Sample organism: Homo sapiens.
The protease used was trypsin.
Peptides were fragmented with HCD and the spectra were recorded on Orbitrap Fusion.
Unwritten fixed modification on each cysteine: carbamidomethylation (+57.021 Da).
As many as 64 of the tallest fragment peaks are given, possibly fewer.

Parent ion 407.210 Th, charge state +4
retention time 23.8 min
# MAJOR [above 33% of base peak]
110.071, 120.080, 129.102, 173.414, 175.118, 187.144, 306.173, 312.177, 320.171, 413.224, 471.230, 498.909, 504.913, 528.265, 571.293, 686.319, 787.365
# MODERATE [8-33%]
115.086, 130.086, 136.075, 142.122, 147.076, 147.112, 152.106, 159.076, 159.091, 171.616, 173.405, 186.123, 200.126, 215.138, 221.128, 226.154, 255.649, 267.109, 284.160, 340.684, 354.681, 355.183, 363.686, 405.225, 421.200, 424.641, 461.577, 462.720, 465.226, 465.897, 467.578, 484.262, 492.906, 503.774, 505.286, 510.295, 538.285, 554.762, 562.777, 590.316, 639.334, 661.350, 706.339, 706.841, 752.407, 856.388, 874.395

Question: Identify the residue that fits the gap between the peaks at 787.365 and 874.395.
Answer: The observed gap, 87.030, agrees with the residue mass of serine (S), 87.032.

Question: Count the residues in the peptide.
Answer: 14 amino acid residues.

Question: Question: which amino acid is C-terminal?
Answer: R, that is, arginine.

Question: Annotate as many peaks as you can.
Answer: 175.12: y1 +R; 312.18: y2 +H; 413.22: y3 +T; 484.26: y4 +A; 571.29: y5 +S; 686.32: y6 +D; 787.37: y7 +T; 874.40: y8 +S; 554.76: y10(2+) +PH; 706.34: y12(2+) +FR; 471.23: y12(3+); 504.91: y13(3+) +T; 215.14: b2 +LT; 528.27: b9(2+); 856.39: y8-H2O; 562.78: b10-H2O(2+); 187.14: a2; 159.08: int. SA; 405.23: int. TFR; 538.29: int. FRPH; 110.07: H immonium; 120.08: F immonium; 706.84: y12(2+) 13C

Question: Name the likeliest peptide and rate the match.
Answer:
#1 LTFRPHSTDSATHR: confident, 99%

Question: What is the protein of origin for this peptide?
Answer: RNA polymerase-associated protein LEO1 (LEO1, Q8WVC0), residues 489 to 502.

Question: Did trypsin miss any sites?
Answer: None were missed.

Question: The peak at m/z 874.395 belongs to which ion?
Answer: The peak at m/z 874.395 comes from y8, that is, the last 8 residues (STDSATHR), charge 1+.

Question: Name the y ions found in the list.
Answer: y1, y2, y3, y4, y5, y6, y7, y8, y10, y12 and y13.